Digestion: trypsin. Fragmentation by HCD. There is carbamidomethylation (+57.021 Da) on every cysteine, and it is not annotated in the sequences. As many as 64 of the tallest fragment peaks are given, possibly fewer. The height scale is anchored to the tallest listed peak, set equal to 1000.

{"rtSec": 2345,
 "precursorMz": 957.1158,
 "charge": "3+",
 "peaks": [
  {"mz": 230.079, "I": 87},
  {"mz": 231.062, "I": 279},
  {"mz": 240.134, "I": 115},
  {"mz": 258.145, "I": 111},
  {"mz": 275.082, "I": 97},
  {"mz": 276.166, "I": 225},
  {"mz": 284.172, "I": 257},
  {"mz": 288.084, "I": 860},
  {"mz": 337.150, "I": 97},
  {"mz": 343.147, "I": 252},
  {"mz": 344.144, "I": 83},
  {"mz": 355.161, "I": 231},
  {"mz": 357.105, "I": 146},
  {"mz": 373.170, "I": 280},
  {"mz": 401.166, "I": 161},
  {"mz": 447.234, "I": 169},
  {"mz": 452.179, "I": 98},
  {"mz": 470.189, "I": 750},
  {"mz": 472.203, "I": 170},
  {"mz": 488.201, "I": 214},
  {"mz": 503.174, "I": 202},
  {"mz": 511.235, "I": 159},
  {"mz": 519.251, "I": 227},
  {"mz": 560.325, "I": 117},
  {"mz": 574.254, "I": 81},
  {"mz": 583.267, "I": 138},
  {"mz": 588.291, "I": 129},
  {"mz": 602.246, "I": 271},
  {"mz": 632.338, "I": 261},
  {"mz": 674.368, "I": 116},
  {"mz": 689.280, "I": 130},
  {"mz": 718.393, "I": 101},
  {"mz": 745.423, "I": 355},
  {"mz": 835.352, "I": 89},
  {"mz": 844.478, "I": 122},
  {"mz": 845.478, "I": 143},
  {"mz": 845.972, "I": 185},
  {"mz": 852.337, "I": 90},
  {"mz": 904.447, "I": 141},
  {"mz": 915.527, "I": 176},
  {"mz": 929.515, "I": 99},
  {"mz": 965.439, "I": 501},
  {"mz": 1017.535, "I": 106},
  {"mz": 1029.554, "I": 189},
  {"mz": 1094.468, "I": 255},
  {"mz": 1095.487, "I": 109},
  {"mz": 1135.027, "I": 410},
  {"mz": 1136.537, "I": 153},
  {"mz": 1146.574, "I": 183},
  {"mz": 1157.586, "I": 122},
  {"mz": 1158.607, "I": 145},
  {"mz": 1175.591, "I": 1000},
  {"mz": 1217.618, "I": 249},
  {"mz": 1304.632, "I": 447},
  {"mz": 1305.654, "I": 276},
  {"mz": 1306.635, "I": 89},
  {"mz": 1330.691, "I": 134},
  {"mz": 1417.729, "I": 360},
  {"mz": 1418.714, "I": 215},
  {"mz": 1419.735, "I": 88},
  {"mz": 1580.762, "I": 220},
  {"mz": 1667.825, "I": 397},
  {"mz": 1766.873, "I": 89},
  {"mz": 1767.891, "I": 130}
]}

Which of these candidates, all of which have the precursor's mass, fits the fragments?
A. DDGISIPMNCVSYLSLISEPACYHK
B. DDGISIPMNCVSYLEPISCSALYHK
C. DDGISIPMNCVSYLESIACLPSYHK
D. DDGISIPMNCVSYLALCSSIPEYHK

DDGISIPMNCVSYLEPISCSALYHK (B). Matched b and y ions: 13 for A, 17 for B, 15 for C and 12 for D.

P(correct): 99%
Identified fragments:
1175.591 y10
288.084 b3
470.189 b5-H2O
965.439 y8
1304.632 y11
1135.027 y19²⁺
1667.825 y14
1417.729 y12
373.170 a4
231.062 b2
602.246 internal PMNCV
284.172 y2
343.147 internal PMN
1580.762 y13
488.201 b5
503.174 internal PMNC
447.234 y3
401.166 b4
583.267 b6-H2O
689.280 internal PMNCVS
1767.891 y15 isotope
588.291 y10²⁺
1157.586 y10-H2O
560.325 y4
240.134 internal GIS-H2O
258.145 internal GIS
718.393 y6
275.082 internal NC
1766.873 y15